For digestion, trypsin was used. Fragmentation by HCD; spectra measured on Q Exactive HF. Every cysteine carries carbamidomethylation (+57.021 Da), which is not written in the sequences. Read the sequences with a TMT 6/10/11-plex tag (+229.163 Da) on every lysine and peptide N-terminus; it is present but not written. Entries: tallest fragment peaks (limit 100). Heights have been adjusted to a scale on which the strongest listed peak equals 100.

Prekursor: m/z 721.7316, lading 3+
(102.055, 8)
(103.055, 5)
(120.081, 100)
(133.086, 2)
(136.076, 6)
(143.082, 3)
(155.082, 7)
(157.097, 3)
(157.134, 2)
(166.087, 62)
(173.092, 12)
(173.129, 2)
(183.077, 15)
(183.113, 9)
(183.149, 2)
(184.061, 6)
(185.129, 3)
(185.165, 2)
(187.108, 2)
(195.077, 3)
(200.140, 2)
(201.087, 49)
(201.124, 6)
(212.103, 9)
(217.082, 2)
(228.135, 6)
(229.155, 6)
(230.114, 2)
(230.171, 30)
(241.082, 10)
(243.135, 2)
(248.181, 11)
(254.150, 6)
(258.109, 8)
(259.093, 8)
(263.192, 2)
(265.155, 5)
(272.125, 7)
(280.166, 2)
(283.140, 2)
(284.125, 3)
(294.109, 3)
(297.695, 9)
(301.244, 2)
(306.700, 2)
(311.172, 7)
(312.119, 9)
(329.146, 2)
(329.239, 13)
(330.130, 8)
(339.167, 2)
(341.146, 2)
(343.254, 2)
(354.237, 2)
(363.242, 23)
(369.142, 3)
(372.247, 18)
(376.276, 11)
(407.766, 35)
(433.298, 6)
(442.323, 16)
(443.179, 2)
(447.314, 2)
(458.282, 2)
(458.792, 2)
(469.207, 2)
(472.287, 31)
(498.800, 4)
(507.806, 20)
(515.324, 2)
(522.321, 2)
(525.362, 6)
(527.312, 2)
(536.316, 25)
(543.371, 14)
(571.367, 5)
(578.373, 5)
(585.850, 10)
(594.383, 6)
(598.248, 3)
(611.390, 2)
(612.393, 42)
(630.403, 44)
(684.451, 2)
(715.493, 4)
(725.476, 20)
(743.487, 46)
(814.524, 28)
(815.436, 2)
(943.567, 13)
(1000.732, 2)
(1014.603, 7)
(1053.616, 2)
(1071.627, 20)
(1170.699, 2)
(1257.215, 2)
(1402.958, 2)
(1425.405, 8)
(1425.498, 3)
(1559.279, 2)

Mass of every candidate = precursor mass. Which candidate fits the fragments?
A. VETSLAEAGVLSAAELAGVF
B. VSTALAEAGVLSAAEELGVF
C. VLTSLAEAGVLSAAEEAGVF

Option C: VLTSLAEAGVLSAAEEAGVF. Counting the matched b and y ions gives 4 for A, 3 for B and 12 for C.

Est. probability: 0.99
Interpreted peaks: 166.087 -> y1; 265.155 -> y2; 329.239 -> b1; 442.323 -> b2; 543.371 -> b3; 630.403 -> b4; 743.487 -> b5; 814.524 -> b6; 943.567 -> b7; 1014.603 -> b8; 1071.627 -> b9; 1170.699 -> b10; 525.362 -> b3-H2O; 612.393 -> b4-H2O; 725.476 -> b5-H2O; 1053.616 -> b9-H2O; 301.244 -> a1; 715.493 -> a5; 143.082 -> internal AA; 157.097 -> internal GV; 157.134 -> internal LA-CO; 173.092 -> internal AE-CO; 173.129 -> internal SL-CO; 183.077 -> internal AE-H2O; 183.113 -> internal SL-H2O; 185.129 -> internal LA; 201.087 -> internal AE; 201.124 -> internal SL; 212.103 -> internal SAA-H2O; 228.135 -> internal AGV; 230.114 -> internal SAA; 241.082 -> internal EE-H2O; 258.109 -> internal EAG; 259.093 -> internal EE; 272.125 -> internal AEA; 312.119 -> internal AEE-H2O; 329.146 -> internal AEAG; 330.130 -> internal AEE; 102.055 -> immonium E; 120.081 -> immonium F; 230.171 -> whole tag